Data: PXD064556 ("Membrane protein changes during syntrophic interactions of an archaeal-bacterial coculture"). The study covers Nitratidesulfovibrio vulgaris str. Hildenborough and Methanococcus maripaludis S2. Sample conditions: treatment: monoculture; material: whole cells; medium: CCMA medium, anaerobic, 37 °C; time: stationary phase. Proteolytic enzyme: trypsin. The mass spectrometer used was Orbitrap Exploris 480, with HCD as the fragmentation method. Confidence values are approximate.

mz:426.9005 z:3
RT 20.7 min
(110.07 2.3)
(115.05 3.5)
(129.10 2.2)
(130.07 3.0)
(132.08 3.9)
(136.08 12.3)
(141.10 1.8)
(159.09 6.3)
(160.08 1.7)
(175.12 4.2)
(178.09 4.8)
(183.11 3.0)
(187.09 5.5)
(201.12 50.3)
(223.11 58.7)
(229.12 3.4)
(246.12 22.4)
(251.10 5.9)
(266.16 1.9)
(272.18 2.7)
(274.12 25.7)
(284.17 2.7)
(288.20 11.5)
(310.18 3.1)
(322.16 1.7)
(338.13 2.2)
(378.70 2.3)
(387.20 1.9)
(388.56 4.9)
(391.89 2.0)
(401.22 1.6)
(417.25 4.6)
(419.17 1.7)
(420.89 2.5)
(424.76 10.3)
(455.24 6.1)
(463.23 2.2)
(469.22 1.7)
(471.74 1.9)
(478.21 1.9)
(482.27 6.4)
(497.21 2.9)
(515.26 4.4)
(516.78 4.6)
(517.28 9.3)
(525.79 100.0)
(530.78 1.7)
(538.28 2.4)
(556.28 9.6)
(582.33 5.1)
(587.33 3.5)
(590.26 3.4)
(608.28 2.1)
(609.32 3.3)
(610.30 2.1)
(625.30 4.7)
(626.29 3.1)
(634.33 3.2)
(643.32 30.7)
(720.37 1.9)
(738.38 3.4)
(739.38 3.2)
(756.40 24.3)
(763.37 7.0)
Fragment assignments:
  175.12 y1
  288.20 y2
  417.25 y3
  424.76 y6++
  482.27 y7++
  525.79 y8++
  582.33 y9++
  388.56 y9+++
  229.12 b2
  516.78 y8-H2O++
  517.28 y8-NH3++
  201.12 a2
  420.89 p-H2O+++
Proposed peptides:
#1 DLSDRFKEIR (99%)
Modifications: none | Mass error: +5.4 ppm | Matched intensity: 41% | Bond coverage: 7 of 9 | From protein: Branched-chain-amino-acid aminotransferase (ilvE, Q6M0Y6) | Position in protein: 269-278 | Protein's organism: Methanococcus maripaludis
Looks chimeric with: SYSWLSTGNHK (3+, m/z 427.21): b2 251.10, y2 284.17, b3 338.13, y4 455.24, y5 556.28, y6 643.32, y7 756.40